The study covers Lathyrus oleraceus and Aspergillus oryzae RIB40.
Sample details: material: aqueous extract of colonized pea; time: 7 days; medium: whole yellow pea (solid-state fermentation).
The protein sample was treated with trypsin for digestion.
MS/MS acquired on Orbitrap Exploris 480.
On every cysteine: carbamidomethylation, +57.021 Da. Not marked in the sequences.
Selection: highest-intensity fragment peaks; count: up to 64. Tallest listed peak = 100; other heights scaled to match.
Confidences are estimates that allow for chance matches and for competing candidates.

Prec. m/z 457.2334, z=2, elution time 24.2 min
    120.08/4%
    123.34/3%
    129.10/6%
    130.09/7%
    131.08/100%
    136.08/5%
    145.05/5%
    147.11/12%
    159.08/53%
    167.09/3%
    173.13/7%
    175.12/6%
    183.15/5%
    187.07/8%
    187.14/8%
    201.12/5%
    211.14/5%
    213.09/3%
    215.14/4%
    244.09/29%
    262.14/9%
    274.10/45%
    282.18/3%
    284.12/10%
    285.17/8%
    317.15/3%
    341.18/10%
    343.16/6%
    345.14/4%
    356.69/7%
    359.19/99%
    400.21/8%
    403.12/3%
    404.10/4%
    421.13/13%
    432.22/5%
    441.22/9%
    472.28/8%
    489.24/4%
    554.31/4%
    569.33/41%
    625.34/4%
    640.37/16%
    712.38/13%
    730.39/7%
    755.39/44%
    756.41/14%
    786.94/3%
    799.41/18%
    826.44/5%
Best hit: SADAPLPDK (confidence 0.99)
Modified residues: none
Precursor error: -3.3 ppm
Intensity explained: 72%
Bonds covered: 8 of 8
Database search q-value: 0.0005
From protein: DNA, SC005 (AO090005000386, Q2USK9)
Location: 32-40
Protein's organism: Aspergillus oryzae
Neutral mass: 912.452 Da
Residues the ladder does not order: none
Annotated peaks: y1 147.11 | y2 262.14 | y3 359.19 | y4 472.28 | y5 569.33 | y5 2+ 285.17 | y6 640.37 | y7 755.39 | y8 826.44 | b2 159.08 | b3 274.10 | b4 345.14 | y1-H2O 129.10 | y1-NH3 130.09 | y3-H2O 341.18 | a2 131.08 | a4 317.15 | PL-CO internal 183.15 | AD internal 187.07 | PL internal 211.14 | PD internal 213.09 | APL internal 282.18 | DAP internal 284.12